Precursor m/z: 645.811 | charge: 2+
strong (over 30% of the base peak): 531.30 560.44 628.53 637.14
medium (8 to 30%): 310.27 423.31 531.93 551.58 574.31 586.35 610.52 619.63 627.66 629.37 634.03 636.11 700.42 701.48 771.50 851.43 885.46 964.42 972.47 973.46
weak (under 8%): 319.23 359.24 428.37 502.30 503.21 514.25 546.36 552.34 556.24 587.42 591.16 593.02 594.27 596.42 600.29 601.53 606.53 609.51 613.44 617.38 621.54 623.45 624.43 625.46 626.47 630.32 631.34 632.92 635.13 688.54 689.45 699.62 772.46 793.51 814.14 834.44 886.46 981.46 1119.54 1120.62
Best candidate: GNFSNANYIYK
Match confidence: 0.99
PTMs: none; Monoisotopic mass: 1289.6041 Da; Backbone bonds with an ion: 9 of 10; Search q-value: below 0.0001; Residues the ladder does not order: Y10-K11
Peak identities:
  310.27 y2
  319.23 b3
  423.31 y3
  502.30 b5-H2O
  503.21 b5-NH3
  560.44 y9²⁺
  574.31 b6-NH3
  586.35 y4
  617.38 y10²⁺
  637.14 precursor-H2O²⁺
  700.42 y5
  701.48 y5 iso1
  771.50 y6
  772.46 y6 iso1
  851.43 b8-NH3
  885.46 y7
  886.46 y7 iso1
  964.42 b9-NH3
  972.47 y8
  973.46 y8 iso1
  981.46 b9
  1119.54 y9
  1120.62 y9 iso1

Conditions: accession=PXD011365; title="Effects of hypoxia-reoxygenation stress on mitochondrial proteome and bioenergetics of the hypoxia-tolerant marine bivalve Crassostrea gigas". The sample is from Magallana gigas. The study asks how hypoxia-reoxygenation stress changes mitochondrial function and the mitochondrial proteome and phosphoproteome of the hypoxia-tolerant Pacific oyster. Gill mitochondria from oysters exposed to normoxia (control), 24 h hypoxia, or hypoxia followed by 1 h reoxygenation were analysed. Total mitochondrial proteome (n=3 per condition) and phosphoprotein-enriched fractions (n=5 per condition) were measured. Recorded for this sample: material: gill mitochondria; extract: phosphoprotein-enriched mitochondrial proteins. The proteins had been digested by trypsin. Fragment masses are of low resolution, good to about 0.5 m/z.